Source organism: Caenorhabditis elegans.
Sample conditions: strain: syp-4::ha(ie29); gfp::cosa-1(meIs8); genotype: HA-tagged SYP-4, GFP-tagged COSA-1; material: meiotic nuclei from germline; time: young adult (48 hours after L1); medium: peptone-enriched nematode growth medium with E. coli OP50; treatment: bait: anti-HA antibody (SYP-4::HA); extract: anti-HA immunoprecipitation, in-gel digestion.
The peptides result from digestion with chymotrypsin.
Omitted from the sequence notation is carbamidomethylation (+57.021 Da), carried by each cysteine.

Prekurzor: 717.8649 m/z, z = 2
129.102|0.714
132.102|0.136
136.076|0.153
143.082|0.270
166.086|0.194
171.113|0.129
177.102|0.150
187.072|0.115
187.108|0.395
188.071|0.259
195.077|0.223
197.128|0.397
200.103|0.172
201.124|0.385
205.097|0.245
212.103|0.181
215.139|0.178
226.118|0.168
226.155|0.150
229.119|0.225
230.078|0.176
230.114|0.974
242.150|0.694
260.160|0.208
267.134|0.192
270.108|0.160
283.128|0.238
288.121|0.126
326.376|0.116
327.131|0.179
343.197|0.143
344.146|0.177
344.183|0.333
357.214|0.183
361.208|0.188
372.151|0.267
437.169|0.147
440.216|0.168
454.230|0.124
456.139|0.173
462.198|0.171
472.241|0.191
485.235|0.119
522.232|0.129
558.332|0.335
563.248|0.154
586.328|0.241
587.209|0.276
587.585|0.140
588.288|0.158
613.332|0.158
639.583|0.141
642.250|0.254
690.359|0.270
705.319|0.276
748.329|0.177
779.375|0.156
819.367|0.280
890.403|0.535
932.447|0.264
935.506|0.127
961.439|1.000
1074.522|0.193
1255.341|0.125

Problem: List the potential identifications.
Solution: AAGFDKDGQAITQL, 99%

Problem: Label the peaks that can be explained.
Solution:
132.102  y1+
143.082  b2+
200.103  b3+
242.150  y2-H2O+
260.160  y2+
343.197  y3-H2O+
344.183  y3-NH3+
361.208  y3+
372.151  int(DGQA)
462.198  b5+
588.288  b12++
705.319  b7+
890.403  b9+
961.439  b10+
1074.522  b11+

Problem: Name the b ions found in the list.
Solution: b2, b3, b5, b7, b9, b10, b11 and b12.

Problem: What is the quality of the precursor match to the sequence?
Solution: Expected m/z 717.8648; deviation +0.1 ppm.